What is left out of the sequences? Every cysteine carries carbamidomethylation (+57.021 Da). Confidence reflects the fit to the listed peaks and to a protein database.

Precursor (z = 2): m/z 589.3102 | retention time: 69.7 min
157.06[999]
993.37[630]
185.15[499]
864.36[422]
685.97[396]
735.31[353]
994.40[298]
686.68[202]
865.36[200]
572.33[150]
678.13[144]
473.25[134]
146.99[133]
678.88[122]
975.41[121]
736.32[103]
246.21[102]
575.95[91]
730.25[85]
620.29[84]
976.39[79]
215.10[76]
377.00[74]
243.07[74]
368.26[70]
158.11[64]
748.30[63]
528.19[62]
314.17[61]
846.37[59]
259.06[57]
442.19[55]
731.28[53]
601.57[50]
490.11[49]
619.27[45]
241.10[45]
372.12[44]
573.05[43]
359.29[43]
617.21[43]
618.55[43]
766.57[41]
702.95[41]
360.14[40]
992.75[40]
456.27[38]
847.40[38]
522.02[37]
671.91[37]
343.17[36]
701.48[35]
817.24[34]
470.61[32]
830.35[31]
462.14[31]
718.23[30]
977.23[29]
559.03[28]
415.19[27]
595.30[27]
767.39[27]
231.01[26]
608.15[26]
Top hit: ALEEFDNLVK [very high, 99%]
Modified residues: none
Calculated monoisotopic mass: 1176.6027 Da
Bonds covered: 7 of 9
Taxon: Filifactor alocis
Neutral mass: 1176.606 Da
Order not shown by the fragments: A1-L2, F5-D6
Peak assignments:
y1 146.99
y2 246.21
y3 359.29
y4 473.25
y6 735.31
y6^2 368.26
y7 864.36
y8 993.37
b2 185.15
b3 314.17
y4-NH3 456.27
y6-NH3 718.23
y7-H2O 846.37
y8-H2O 975.41
b5-H2O 572.33
a2 157.06
a4 415.19
y6 M+1 736.32
y7 M+1 865.36
y8 M+1 994.40

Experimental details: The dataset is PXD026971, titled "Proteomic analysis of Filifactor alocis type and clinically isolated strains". Sample species: Filifactor alocis. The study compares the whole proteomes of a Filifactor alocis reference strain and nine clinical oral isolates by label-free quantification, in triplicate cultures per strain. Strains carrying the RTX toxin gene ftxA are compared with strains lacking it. Conditions of this sample: material: cells; medium: fastidious anaerobe agar; time: 3 days; extract: tryptic digest (PreOmics iST). Digestion was done with trypsin. The instrument in this experiment was Orbitrap Fusion; ions were fragmented by HCD. Fragment tolerance: 0.5 m/z.